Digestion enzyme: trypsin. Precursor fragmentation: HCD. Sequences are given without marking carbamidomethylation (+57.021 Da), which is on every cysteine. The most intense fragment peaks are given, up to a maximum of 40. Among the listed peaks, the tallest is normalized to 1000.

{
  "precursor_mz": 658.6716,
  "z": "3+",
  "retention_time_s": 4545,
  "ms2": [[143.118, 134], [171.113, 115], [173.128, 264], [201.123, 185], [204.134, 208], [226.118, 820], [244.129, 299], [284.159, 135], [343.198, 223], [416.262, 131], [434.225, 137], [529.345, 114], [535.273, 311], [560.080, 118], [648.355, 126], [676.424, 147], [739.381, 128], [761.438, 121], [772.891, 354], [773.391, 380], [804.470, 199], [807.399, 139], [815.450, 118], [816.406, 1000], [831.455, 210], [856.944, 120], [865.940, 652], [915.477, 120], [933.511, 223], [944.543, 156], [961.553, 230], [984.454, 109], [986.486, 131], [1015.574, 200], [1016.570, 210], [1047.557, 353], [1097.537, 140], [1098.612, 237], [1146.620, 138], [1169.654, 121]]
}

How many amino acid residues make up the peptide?
19 residues long.

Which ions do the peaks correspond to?
204.134: y(2)+ +GK; 434.225: y(4)+ +TE; 535.273: y(5)+ +T; 648.355: y(6)+ +I; 761.438: y(7)+ +L; 961.553: y(9)+ +SL; 1098.612: y(10)+ +H; 1169.654: y(11)+ +A; 772.891: y(15)++; 816.406: y(16)++ +S; 865.940: y(17)++ +V; 915.477: y(18)++ +V; 244.129: b(2)+ +[Carbamyl]-TV; 343.198: b(3)+ +V; 807.399: y(16)-H2O++; 856.944: y(17)-H2O++; 226.118: b(2)-H2O+; 173.128: internal SL-CO; 201.123: internal SL; 773.391: y(15)++ 13C

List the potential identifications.
[Carbamyl]-TVVSGSCAAHSLLITTEGK [99%]